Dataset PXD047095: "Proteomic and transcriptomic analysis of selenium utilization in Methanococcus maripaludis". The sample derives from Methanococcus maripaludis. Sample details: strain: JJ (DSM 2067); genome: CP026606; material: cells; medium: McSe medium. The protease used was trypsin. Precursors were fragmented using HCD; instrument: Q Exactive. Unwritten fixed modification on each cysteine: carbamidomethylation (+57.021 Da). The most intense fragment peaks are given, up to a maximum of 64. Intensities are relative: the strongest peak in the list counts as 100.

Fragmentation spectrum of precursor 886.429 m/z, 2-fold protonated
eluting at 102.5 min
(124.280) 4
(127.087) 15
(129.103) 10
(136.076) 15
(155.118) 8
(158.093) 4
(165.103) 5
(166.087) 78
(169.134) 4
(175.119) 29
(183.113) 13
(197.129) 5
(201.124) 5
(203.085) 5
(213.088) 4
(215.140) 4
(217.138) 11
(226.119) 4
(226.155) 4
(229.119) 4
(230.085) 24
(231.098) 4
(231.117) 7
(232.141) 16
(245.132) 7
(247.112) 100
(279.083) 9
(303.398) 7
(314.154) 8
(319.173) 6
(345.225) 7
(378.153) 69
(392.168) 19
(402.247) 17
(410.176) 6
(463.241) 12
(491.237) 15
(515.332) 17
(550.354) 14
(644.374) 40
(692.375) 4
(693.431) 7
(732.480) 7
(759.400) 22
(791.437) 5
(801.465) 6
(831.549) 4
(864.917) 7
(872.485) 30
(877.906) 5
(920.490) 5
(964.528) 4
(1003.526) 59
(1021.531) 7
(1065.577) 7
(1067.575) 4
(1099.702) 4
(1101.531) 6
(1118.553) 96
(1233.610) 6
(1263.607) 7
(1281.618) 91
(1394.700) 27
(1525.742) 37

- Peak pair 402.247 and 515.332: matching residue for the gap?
  The spacing of 113.085 matches leucine or isoleucine (L/I), whose residue mass is 113.084.

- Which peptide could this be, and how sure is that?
  1. VM(ox)MLYDMLDELGIGR, probability 0.99

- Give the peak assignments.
  247.112 [b(2)], 1118.553 [y(10)], 1281.618 [y(11)], 378.153 [b(3)], 1003.526 [y(9)], 644.374 [y(6)], 1525.742 [y(13)], 872.485 [y(8)], 175.119 [y(1)], 1394.700 [y(12)], 759.400 [y(7)], 392.168 [int M(ox)ML], 515.332 [y(5)], 402.247 [y(4)], 232.141 [y(2)], 491.237 [b(4)], 136.076 [immonium Y], 183.113 [b(2)-CH4SO], 463.241 [a(4)], 217.138 [int ML-CO], 279.083 [int M(ox)M], 314.154 [b(3)-CH4SO], 245.132 [int ML], 345.225 [y(3)], 1263.607 [y(11)-H2O], 1101.531 [y(10)-NH3], 201.124 [int LD-CO], 877.906 [p-NH3++], 229.119 [int LD], 158.093 [y(1)-NH3]

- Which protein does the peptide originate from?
  Hydrogenase iron-sulfur subunit (vhcD, A0A2L1C8B3), residues 86 to 100.

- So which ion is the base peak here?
  Ion b(2) is the peak at m/z 247.112: the first 2 residues (VM), charge 1+.

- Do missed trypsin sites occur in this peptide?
  Zero missed sites.

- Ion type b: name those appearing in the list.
  b2, b3 and b4.